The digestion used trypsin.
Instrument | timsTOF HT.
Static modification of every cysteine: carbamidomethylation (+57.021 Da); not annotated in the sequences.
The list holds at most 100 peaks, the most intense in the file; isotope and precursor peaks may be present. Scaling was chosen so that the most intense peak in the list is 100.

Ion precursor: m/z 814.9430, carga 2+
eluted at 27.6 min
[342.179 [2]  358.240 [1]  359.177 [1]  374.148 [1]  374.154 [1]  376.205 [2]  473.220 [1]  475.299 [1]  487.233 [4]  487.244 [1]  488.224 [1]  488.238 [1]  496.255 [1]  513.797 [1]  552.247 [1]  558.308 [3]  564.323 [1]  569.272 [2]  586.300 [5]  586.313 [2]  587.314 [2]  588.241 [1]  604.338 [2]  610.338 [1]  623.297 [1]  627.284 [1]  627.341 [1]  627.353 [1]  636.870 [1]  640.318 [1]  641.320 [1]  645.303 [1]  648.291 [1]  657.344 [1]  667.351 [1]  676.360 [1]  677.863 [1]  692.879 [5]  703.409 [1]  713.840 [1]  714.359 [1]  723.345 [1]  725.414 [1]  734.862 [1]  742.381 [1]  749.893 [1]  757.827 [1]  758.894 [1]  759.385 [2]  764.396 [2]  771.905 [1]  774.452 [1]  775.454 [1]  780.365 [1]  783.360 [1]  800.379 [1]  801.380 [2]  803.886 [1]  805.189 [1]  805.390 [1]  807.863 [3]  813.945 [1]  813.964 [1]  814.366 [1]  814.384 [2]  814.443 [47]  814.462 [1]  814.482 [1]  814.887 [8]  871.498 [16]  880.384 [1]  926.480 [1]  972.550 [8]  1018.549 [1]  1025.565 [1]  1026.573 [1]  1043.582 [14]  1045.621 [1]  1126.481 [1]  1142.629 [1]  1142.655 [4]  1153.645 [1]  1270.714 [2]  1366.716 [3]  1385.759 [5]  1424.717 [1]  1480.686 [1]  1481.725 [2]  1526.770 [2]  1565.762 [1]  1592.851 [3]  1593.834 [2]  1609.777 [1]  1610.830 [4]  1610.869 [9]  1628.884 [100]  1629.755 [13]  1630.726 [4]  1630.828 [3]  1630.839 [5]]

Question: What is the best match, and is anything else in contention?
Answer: LMNQVATPAVETAKR 0.99

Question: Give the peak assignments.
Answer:
342.179  int(NQV)
359.177  b3
374.148  int(MNQ)
473.220  int(MNQV)
475.299  y4
487.233  b4
488.238  b4 M+1
558.308  a5
569.272  b5-NH3
586.300  b5
604.338  y5
627.341  y12-NH3 2+
640.318  b6-NH3
641.320  b6-NH3 M+1
657.344  b6
692.879  y13 2+
703.409  y6
749.893  y14-NH3 2+
774.452  y7
775.454  y7 M+1
871.498  y8
926.480  b9
972.550  y9
1025.565  y10-H2O
1026.573  y10-H2O M+1
1043.582  y10
1142.655  y11
1270.714  y12
1628.884  parent

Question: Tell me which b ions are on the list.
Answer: b3, b4, b5, b6 and b9.

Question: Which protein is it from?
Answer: Dipeptidyl carboxypeptidase (D1631_05005, A0A3M7TCW1), residues 331 to 345; the same sequence is also encoded elsewhere (other genes: 1).

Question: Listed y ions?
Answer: y4, y5, y6, y7, y8, y9, y10, y11, y12 and y13.

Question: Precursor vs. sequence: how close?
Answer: Compared with the calculated m/z (814.9431), the error amounts to -0.1 ppm.